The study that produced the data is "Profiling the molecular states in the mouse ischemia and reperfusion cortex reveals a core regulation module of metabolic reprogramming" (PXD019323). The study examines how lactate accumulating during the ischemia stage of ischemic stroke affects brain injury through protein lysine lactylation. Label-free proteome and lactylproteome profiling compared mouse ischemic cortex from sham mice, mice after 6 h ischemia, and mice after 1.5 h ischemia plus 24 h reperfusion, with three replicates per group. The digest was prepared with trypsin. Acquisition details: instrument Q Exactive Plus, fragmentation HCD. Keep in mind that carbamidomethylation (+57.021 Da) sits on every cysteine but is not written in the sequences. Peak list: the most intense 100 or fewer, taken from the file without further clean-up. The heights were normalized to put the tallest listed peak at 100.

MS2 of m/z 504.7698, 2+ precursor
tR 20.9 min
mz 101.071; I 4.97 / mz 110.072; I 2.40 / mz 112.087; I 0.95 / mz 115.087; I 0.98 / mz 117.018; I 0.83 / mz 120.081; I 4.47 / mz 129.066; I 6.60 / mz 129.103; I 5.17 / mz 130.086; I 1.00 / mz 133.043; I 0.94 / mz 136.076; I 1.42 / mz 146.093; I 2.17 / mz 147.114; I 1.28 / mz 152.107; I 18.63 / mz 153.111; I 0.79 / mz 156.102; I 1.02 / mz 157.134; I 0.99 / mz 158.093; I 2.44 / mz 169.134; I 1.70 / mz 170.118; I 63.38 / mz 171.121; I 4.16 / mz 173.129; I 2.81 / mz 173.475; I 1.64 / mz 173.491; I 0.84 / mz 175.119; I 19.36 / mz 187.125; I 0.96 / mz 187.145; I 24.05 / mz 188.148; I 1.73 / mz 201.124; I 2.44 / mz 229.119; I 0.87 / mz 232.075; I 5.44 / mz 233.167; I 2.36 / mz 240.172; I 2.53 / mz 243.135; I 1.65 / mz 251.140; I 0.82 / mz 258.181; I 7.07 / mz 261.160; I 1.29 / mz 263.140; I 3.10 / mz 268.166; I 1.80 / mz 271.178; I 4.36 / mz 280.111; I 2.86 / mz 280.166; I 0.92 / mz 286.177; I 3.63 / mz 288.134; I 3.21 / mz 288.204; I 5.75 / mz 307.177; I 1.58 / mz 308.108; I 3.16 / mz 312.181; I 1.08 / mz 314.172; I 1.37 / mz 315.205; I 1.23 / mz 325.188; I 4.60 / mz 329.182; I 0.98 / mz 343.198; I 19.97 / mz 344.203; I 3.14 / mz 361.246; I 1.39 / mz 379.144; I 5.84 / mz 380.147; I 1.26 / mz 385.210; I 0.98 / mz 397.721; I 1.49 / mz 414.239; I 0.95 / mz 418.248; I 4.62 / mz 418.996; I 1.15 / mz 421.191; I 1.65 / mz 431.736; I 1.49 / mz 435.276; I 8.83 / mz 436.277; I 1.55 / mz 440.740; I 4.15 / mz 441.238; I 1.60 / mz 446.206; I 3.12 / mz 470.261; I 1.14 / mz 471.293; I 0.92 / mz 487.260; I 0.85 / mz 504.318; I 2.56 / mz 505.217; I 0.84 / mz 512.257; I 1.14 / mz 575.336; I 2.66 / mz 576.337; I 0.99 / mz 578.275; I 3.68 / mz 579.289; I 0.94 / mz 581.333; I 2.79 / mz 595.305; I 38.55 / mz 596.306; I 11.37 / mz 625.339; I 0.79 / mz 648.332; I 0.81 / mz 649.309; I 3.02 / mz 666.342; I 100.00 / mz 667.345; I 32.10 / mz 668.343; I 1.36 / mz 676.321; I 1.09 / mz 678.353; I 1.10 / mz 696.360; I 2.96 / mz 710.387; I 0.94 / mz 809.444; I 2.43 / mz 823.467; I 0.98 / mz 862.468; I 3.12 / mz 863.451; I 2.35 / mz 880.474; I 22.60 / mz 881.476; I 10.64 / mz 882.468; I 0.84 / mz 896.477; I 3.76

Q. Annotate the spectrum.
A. 175.119 is y1, 288.204 is y2, 435.276 is y3, 595.305 is y4, 666.342 is y5, 880.474 is y6, 440.740 is y6^2, 129.066 is b2, 343.198 is b3, 414.239 is b4, 158.093 is y1-NH3, 271.178 is y2-NH3, 418.248 is y3-NH3, 578.275 is y4-NH3, 649.309 is y5-NH3, 863.451 is y6-NH3, 325.188 is b3-H2O, 101.071 is a2, 315.205 is a3, 232.075 is internal-AC, 233.167 is internal-FL-CO, 258.181 is internal-AK[hydroxyisobutyryl]-CO, 261.160 is internal-FL, 280.111 is internal-CF-CO, 286.177 is internal-AK[hydroxyisobutyryl], 308.108 is internal-CF, 379.144 is internal-ACF, 421.191 is internal-CFL, 446.206 is internal-K[hydroxyisobutyryl]AC, 112.087 is Imm-R-NH3, 120.081 is Imm-F, 133.043 is Imm-C(cam), 344.203 is b3 iso1, 380.147 is internal-ACF iso1, 436.277 is y3 iso1, 441.238 is y6^2 iso1, 596.306 is y4 iso1, 667.345 is y5 iso1, 668.343 is y5 iso2, 881.476 is y6 iso1

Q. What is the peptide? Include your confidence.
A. GAK[hydroxyisobutyryl]ACFLR (highly likely, 90%)

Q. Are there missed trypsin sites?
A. None were missed.

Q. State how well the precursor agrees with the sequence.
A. Theoretical m/z = 504.7684, thus error = +2.8 ppm.